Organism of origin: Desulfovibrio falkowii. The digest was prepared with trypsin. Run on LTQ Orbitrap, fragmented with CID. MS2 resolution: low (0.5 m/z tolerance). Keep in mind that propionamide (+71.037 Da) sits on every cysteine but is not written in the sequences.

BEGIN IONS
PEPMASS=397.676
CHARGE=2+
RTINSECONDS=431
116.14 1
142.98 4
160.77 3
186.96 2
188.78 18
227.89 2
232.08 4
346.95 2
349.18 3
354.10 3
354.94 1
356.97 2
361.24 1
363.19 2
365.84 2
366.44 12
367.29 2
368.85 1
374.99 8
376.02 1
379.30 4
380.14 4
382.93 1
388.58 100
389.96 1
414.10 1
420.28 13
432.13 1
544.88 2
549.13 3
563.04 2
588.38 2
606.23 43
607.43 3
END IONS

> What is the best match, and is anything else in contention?
1. STGEGMGR | 0.99

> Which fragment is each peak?
188.78	b2
232.08	y2
354.10	y7^2+
374.99	b4
376.02	b4 M+1
388.58	precursor-H2O^2+
420.28	y4
549.13	y5
606.23	y6

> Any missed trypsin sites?
Zero.

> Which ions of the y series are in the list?
y2, y4, y5, y6 and y7.

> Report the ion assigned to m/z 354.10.
For m/z 354.10, the assignment is y7^2+: the last 7 residues (TGEGMGR), charge 2+.